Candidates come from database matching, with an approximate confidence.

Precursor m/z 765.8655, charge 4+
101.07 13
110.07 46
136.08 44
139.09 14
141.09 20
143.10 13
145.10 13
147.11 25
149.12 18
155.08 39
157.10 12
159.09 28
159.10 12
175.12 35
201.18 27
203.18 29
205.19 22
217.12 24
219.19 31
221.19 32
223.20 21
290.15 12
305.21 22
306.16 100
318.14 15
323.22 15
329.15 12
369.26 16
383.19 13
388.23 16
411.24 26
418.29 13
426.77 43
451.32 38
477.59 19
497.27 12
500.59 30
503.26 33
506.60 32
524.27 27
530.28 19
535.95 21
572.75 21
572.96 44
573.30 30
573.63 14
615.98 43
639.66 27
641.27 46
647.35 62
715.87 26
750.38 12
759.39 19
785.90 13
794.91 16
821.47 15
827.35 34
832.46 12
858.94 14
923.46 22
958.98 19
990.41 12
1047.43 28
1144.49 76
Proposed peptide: [iTRAQ8plex]-K[iTRAQ8plex]DYYDHSAQEAPGYWGYDMR [very high, 99%]
Formula: C124[13C]14H194N34[15N]2O41S; Precursor mass error: -0.1 ppm; Organism: Penaeus vannamei; Termini: one end was not made by the enzyme; Residues whose order the peaks leave open: Y3-D5, G16-D18
Fragment assignments: 175.12 (y1), 306.16 (y2), 641.27 (y5), 827.35 (y6), 990.41 (y7), 1047.43 (y8), 1144.49 (y9), 572.75 (y9++), 369.26 (b1++), 426.77 (b2++), 647.35 (b5++), 715.87 (b6++), 477.59 (b6+++), 759.39 (b7++), 506.60 (b7+++), 794.91 (b8++), 530.28 (b8+++), 858.94 (b9++), 572.96 (b9+++), 923.46 (b10++), 615.98 (b10+++), 958.98 (b11++), 639.66 (b11+++), 750.38 (b7-H2O++), 785.90 (b8-H2O++), 155.08 (internal PG), 318.14 (internal PGY), 329.15 (internal AQE), 101.07 (Imm-Q), 110.07 (Imm-H), 136.08 (Imm-Y), 159.09 (Imm-W)

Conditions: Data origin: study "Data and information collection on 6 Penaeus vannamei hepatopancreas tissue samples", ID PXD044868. This one is from Penaeus vannamei. Conditions of this sample: material: hepatopancreas; treatment: white spot syndrome virus infection; time: 12 h post infection. The digesting enzyme was trypsin. The spectra were recorded on Q Exactive HF.